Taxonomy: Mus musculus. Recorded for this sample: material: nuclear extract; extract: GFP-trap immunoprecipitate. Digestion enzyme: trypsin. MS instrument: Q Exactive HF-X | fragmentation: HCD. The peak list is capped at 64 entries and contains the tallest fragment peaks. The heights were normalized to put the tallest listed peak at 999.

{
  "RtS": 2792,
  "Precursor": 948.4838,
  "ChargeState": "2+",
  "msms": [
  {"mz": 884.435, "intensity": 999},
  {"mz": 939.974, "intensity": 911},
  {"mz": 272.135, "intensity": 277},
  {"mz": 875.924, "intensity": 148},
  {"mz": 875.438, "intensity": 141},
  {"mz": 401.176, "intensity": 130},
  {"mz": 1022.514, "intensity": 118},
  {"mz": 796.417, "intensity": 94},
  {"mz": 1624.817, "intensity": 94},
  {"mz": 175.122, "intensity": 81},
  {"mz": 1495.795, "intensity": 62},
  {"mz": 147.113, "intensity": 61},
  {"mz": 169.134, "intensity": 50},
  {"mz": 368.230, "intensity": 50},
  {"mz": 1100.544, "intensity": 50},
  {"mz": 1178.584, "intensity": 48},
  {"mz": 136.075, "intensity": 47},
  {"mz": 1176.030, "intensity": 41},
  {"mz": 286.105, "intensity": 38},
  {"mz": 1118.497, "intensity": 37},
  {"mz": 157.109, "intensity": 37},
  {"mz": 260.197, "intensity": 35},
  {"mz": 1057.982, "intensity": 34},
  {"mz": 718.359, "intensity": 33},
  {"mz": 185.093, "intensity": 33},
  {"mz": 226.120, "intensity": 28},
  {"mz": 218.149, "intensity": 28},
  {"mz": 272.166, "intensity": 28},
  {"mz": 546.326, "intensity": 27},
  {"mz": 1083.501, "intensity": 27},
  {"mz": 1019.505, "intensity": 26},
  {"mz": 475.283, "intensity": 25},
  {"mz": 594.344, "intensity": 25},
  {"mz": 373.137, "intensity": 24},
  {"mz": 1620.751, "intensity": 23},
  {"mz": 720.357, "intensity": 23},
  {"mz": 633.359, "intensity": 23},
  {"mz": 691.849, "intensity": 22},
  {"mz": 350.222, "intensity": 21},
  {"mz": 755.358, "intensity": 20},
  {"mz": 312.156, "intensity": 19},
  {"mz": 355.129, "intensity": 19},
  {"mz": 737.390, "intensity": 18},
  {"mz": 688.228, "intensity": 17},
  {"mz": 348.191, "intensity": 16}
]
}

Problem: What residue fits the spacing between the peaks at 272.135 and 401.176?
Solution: Gap: 129.041 | Match: glutamate (E) | Residue mass: 129.043

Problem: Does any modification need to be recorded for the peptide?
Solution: Negative.

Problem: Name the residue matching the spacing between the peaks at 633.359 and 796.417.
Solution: Between the peaks lies a gap of 163.058, matching tyrosine (Y), for which the residue mass is 163.063.

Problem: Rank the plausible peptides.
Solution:
#1 RDELGFRPEYSASQLK [0.99]

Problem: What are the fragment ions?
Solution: Imm-Y at 136.075; y1+ at 147.113; y2+ at 260.197; b2+ at 272.135; b3+ at 401.176; y4+ at 475.283; y5+ at 546.326; y6+ at 633.359; y12++ at 691.849; b6+ at 718.359; y7+ at 796.417; b15++ at 875.438; prec-NH3++ at 939.974; y9+ at 1022.514; b9-NH3+ at 1083.501; b9+ at 1100.544; y13+ at 1495.795; y14+ at 1624.817

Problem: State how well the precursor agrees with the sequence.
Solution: Error in ppm: -0.4 (calculated m/z 948.4841).